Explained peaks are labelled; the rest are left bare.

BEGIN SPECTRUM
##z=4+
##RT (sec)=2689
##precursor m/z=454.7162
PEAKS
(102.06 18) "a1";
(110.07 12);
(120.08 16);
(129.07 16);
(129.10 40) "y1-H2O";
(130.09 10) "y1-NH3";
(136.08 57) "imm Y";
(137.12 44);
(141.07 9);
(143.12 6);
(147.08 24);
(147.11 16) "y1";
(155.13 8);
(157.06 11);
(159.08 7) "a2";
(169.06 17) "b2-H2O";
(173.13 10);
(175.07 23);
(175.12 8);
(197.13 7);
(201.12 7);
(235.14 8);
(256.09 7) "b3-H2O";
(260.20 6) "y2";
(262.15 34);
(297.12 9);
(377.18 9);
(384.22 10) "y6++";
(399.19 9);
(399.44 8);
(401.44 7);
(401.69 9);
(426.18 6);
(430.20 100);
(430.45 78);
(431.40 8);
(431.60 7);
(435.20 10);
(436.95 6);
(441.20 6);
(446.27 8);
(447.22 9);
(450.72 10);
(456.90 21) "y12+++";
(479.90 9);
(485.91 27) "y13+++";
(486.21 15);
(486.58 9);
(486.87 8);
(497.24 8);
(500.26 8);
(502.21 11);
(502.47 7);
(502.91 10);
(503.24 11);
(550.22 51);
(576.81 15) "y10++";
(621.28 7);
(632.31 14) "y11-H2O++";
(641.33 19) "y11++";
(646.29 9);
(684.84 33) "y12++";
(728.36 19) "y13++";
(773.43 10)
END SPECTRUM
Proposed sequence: EGSSSSEGRGDTDKYLK (90%)
Molecular formula: C73H118N22O32
Theoretical neutral mass: 1814.8282 Da
Precursor error: +4.1 ppm
Bonds covered: 7 of 16
Taxon: Homo sapiens
Precursor neutral mass: 1814.836 Da

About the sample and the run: Biological source: Homo sapiens. Experimental condition: material: prostate tissue, FFPE radical prostatectomy; extract: whole cell protein extract, FASP digest; method: super-SILAC spike-in, SAX fractionation, Q Exactive. Digestion of the proteins employed trypsin. Acquired with HCD fragmentation.